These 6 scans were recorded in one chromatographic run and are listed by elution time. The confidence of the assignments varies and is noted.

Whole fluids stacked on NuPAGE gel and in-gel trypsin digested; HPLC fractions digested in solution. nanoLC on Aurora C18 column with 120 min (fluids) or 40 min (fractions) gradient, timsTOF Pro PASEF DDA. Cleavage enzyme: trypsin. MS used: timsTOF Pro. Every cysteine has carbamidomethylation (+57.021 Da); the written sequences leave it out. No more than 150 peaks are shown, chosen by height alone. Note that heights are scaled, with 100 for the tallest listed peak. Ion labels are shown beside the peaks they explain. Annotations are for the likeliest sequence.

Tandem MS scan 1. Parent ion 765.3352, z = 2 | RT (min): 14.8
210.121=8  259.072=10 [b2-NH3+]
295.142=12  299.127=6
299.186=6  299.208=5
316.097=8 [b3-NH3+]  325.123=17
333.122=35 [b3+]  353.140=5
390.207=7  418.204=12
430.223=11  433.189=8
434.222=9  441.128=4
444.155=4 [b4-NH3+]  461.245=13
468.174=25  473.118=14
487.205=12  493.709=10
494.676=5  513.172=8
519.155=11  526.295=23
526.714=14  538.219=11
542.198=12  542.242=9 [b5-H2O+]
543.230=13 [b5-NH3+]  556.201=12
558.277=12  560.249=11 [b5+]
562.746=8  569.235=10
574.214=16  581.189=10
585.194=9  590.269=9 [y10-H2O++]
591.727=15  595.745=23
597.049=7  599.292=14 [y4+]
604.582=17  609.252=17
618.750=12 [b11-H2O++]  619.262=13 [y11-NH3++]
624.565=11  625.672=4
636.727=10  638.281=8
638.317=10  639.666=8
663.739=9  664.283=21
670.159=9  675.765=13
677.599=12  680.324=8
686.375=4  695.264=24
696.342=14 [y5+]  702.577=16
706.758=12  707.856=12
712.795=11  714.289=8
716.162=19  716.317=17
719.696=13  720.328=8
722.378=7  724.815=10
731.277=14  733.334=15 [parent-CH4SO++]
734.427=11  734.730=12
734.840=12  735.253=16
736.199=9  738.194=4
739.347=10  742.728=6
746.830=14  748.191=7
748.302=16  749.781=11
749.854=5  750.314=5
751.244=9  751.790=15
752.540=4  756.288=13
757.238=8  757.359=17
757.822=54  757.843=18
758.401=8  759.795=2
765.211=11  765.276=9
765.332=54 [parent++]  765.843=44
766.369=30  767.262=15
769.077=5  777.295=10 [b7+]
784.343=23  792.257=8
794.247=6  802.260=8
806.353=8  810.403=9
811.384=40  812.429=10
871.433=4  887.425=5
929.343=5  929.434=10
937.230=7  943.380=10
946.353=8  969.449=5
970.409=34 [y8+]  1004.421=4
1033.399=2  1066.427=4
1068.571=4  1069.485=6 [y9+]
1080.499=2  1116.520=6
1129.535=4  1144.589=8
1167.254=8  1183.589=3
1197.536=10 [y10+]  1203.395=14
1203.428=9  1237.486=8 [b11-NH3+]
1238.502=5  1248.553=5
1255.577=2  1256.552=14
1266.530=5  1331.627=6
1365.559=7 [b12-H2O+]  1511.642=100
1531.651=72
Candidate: QM(+15.99)GQVCGGPHWEK
Estimated confidence: 0.90
Share of listed intensity explained: 16%

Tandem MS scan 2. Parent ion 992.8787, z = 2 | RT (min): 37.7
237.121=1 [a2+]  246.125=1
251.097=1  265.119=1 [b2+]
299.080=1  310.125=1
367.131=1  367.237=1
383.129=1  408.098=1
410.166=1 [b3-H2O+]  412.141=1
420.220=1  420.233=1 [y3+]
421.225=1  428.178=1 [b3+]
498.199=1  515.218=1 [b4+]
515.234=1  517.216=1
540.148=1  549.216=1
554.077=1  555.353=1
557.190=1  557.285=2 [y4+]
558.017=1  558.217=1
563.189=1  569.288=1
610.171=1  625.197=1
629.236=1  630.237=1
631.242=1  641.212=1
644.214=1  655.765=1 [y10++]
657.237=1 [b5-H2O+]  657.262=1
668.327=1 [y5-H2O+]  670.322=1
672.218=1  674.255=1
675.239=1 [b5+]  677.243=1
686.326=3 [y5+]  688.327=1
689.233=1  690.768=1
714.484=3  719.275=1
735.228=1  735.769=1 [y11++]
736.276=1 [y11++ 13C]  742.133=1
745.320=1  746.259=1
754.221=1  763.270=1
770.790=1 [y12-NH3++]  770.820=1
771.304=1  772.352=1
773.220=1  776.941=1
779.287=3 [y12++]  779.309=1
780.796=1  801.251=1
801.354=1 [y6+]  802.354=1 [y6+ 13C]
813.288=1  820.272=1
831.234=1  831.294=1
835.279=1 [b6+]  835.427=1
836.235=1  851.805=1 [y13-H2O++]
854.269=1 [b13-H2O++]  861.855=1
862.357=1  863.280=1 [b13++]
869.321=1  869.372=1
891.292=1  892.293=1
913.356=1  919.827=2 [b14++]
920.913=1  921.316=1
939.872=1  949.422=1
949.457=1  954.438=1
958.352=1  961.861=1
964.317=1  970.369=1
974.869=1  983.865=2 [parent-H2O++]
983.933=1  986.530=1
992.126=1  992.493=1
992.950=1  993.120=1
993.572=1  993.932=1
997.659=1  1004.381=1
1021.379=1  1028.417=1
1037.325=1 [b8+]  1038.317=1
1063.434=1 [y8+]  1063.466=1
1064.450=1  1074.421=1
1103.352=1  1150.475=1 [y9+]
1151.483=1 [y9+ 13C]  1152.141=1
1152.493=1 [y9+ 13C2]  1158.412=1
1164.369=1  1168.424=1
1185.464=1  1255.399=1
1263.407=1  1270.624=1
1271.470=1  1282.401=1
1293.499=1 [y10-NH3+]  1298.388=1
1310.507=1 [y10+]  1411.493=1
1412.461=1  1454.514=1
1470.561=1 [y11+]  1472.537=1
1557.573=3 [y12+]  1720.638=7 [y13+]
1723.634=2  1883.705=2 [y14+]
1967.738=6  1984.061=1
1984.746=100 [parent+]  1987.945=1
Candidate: TYYSCCSDFDEHCLK
Estimated confidence: 0.90
Share of listed intensity explained: 74%

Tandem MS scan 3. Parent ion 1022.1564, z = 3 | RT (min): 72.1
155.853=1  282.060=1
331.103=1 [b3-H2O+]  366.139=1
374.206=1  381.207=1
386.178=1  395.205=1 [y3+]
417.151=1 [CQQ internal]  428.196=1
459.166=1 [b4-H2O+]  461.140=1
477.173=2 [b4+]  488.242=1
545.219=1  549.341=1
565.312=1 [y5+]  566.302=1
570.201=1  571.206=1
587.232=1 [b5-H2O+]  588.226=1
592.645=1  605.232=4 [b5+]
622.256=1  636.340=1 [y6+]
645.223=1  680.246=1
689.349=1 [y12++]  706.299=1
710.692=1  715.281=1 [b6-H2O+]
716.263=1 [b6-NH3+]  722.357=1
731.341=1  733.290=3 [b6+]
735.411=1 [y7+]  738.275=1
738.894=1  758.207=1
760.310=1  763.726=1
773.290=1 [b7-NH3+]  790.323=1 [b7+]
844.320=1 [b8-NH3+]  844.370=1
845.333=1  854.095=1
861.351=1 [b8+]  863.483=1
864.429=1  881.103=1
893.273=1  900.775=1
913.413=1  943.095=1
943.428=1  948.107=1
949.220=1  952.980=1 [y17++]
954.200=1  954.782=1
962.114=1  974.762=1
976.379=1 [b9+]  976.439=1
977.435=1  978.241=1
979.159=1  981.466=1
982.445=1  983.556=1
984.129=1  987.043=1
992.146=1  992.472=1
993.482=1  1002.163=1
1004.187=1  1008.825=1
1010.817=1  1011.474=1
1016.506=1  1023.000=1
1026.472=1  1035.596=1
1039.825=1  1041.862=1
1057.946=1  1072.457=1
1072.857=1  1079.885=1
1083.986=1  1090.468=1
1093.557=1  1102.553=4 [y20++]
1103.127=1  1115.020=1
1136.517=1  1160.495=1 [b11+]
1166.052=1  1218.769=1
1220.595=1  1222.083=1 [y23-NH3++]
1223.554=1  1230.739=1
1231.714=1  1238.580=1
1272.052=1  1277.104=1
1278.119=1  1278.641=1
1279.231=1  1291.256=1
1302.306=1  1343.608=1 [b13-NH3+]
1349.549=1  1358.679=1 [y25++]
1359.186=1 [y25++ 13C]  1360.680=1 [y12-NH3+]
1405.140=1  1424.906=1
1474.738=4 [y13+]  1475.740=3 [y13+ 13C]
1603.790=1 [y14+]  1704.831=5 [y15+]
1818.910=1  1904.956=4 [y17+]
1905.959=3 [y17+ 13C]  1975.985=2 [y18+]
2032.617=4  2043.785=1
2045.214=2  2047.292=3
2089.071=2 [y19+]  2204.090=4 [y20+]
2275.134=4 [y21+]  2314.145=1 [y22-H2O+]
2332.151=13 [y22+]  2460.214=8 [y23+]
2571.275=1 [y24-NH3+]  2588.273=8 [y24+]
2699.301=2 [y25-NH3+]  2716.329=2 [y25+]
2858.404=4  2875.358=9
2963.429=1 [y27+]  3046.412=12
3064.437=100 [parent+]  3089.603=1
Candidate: TSCQQQGADLASITEPHEQTFVAGLYGR
Estimated confidence: 0.90
Share of listed intensity explained: 73%

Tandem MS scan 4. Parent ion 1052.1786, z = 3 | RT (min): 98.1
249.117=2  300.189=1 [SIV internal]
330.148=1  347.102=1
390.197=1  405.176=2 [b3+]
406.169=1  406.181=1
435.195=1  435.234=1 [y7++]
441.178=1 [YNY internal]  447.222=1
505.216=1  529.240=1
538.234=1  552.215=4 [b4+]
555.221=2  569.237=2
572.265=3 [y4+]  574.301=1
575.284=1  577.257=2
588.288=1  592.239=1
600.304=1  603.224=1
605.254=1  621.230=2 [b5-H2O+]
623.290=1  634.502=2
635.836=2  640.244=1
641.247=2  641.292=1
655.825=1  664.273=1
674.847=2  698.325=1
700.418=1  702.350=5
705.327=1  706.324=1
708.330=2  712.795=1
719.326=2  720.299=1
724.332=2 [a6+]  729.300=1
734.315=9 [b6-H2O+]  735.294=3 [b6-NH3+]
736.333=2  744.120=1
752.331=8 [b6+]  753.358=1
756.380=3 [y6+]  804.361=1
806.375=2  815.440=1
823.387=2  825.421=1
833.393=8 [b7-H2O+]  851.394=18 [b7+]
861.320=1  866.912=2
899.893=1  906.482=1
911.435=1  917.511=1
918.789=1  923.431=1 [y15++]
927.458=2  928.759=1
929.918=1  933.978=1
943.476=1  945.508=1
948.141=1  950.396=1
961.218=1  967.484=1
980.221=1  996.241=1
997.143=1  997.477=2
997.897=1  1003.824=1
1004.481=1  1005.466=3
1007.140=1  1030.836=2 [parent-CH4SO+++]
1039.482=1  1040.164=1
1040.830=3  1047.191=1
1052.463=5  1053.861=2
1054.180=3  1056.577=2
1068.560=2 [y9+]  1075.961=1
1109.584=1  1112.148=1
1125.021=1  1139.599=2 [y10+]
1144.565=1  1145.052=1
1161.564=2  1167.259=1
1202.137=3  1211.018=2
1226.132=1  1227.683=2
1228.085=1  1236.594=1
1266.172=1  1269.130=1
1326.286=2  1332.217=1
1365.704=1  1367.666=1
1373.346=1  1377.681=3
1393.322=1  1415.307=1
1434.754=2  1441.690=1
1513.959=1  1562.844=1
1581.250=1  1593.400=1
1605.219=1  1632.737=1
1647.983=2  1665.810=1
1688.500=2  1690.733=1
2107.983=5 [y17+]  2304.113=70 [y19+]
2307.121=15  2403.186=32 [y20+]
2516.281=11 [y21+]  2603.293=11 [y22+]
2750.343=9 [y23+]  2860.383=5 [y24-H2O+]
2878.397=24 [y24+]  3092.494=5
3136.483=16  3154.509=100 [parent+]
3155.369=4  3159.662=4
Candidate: FEQM(+15.99)SIVPVVYNYWDQAAQIALHMER
Estimated confidence: 0.90
Share of listed intensity explained: 61%

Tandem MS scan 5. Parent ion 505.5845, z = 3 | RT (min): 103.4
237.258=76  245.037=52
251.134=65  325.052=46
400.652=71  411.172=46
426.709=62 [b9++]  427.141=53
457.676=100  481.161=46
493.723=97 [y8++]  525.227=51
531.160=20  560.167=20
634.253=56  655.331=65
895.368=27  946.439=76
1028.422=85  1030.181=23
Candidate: GTVGITHEGVTCQR
Estimated confidence: 0.60

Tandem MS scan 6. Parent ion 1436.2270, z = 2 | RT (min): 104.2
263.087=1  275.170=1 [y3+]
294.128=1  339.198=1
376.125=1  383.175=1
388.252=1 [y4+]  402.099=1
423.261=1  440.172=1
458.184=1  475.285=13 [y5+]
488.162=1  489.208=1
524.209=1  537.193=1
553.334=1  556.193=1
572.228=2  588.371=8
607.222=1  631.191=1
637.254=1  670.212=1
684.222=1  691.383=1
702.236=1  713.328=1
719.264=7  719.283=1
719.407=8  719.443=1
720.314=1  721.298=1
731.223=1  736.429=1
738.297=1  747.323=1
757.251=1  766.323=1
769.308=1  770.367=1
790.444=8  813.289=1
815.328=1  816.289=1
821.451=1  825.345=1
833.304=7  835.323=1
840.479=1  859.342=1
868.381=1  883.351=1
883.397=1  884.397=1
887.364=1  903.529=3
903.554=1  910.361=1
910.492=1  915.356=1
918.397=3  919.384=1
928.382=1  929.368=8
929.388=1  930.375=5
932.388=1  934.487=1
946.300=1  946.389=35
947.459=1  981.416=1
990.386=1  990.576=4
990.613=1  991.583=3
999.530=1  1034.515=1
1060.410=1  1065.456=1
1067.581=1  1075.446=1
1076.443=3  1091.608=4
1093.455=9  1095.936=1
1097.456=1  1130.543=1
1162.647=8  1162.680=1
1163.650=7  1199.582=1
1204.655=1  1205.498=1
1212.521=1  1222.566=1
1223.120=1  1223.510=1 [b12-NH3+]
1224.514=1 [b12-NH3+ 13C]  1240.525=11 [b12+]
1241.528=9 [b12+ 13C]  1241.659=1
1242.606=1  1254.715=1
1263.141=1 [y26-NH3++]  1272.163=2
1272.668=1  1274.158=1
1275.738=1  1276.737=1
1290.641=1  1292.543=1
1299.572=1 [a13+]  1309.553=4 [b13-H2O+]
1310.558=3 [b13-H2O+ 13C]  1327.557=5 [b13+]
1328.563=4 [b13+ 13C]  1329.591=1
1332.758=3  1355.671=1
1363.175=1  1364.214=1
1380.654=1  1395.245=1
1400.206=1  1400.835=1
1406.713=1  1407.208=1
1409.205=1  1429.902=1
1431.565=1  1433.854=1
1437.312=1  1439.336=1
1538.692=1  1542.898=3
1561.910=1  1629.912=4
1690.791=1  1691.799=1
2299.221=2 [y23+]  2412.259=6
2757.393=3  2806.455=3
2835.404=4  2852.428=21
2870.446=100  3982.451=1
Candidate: ISEGDASGNVFYSPISISSALAMVSLGAK
Estimated confidence: 0.55